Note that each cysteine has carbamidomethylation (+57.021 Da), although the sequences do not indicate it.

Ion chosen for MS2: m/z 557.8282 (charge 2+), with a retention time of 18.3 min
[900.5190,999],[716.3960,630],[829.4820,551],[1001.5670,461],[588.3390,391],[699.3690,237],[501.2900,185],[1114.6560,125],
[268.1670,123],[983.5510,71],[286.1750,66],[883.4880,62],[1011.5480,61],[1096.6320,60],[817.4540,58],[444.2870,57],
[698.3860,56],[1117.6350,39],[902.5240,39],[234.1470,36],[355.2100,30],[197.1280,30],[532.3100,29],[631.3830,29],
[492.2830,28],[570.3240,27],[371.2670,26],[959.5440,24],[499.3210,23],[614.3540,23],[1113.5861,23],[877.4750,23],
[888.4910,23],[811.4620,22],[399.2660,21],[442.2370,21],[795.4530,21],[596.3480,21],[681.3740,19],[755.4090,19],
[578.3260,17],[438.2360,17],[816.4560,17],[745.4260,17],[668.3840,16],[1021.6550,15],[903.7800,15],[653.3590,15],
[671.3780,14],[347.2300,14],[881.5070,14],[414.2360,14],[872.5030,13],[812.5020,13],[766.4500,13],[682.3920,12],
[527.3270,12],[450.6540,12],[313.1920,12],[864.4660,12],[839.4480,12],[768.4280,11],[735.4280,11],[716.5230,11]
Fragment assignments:
234.15,y2
347.23,y3
444.29,y4
588.34,y6
716.40,y7
829.48,y8
900.52,y9
1001.57,y10
501.29,y10^2+
286.18,b3
399.27,b4
527.33,b5
614.35,b6
671.38,b7
768.43,b8
881.51,b9
570.32,y6-18
698.39,y7-18
699.37,y7-17
811.46,y8-18
883.49,y9-17
983.55,y10-18
492.28,y10-18^2+
197.13,b2-18
268.17,b3-18
596.35,b6-18
653.36,b7-18
371.27,a4
1114.66,prec
414.24,internal TALQ
Call: ITALQSGPLSK
How sure: very high, 99%
Modified residues: none | Precursor mass error: +2.2 ppm | Cleavages seen: 9 of 10 | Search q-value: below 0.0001 | Residues whose order the peaks leave open: S10-K11

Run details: The sample was obtained from Phytophthora nicotianae. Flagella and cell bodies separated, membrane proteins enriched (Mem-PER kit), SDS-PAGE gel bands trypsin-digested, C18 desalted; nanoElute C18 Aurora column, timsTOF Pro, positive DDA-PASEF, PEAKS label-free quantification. Conditions of this sample: material: zoospore flagella membrane fraction; time: zoospore stage; medium: V8 liquid medium, then 2% water agar for 7 days, zoospores released in water; extract: membrane-enriched (Mem-PER), SDS-PAGE gel band in-gel tryptic digest. The protease here was trypsin. The measurements were made on timsTOF Pro.